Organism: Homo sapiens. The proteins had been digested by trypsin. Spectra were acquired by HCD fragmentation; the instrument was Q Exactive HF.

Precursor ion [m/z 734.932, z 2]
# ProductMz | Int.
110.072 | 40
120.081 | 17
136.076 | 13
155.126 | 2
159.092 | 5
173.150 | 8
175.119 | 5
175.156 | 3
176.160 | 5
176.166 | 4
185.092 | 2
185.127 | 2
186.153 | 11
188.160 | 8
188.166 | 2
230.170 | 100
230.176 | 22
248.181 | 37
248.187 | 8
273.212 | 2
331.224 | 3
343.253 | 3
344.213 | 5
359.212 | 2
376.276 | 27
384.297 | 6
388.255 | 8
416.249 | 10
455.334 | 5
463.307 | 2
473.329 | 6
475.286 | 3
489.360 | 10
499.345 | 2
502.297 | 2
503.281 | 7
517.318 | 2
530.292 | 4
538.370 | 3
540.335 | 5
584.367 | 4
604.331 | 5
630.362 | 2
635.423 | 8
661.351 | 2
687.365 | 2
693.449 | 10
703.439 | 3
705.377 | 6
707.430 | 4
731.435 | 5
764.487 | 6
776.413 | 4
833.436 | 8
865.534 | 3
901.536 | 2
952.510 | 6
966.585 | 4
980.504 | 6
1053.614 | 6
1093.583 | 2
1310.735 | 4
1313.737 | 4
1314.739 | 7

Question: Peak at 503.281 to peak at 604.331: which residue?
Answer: The gap comes to 101.050. The residue that fits is threonine (T), residue mass 101.048.

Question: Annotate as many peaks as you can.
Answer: y1 at 376.276, y2 at 489.360, y4 at 693.449, y5 at 764.487, y6 at 865.534, y7 at 966.585, y8 at 1053.614, b1 at 416.249, b2 at 503.281, b3 at 604.331, b4 at 705.377, b5 at 776.413, b6 at 833.436, b7 at 980.504, b8 at 1093.583, b4-H2O at 687.365, a1 at 388.255, a2 at 475.286, a7 at 952.510, immonium F at 120.081, immonium W at 159.092, intact tag at 230.170

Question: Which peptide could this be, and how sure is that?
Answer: (tmt)-WSTTAGFLK(tmt) - 0.99